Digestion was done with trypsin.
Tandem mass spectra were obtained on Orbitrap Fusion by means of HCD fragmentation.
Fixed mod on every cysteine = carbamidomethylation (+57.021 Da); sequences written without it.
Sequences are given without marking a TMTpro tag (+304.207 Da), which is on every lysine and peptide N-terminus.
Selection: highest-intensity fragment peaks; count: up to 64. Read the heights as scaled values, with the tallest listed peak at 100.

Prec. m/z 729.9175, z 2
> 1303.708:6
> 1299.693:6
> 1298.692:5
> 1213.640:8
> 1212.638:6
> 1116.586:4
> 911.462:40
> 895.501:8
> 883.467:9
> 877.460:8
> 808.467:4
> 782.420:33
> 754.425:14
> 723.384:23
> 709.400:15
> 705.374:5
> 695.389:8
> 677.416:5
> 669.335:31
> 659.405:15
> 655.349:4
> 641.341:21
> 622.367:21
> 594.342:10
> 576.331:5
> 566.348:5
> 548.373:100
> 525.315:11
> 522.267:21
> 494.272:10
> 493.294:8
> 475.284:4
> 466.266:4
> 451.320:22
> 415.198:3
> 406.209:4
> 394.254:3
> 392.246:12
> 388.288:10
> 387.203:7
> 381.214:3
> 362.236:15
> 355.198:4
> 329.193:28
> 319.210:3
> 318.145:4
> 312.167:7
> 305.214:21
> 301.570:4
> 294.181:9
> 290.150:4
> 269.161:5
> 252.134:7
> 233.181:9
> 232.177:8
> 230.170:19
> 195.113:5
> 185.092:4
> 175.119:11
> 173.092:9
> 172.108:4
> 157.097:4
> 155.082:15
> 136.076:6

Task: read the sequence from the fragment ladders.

The neutral mass calculated from the precursor m/z 729.9175 and charge 2+ is 1457.820 Da.

The y series is read from the C-terminus and starts from water plus a proton (19.018):
y1 451.320: +432.302 = K(+304.21)
y2 548.373: +97.053 = P
y3 677.416: +129.043 = E
How far from the last y ion to MH+? 781.41 = a stretch that the mass alone does not identify

b series, read from the N-terminus, beginning at a proton (1.007):
b1 362.236: +361.229 = G with the terminal +304.21
b2 522.267: +160.031 = C(+57.02)
b3 669.335: +147.068 = F
b4 782.420: +113.085 = L/I
b5 911.462: +129.042 = E
Going from the last b ion to the whole peptide (MH+ minus water): 529.36 = a gap, perhaps K(+304.21) + P

We match the spectrum to GCFLEPK, calculated mass 1457.820 Da. The ladders do not distinguish L from I.

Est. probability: 99%
Peak assignments: y1 +K (451.32), y2 +P (548.37), y3 +E (677.42), b1 +G (362.24), b2 +C (522.27), b3 +F (669.34), b4 +L (782.42), b5 +E (911.46), y3-18 (659.41), a2 (494.27), a3 (641.34), a4 (754.43), a5 (883.47), tag ion (305.21)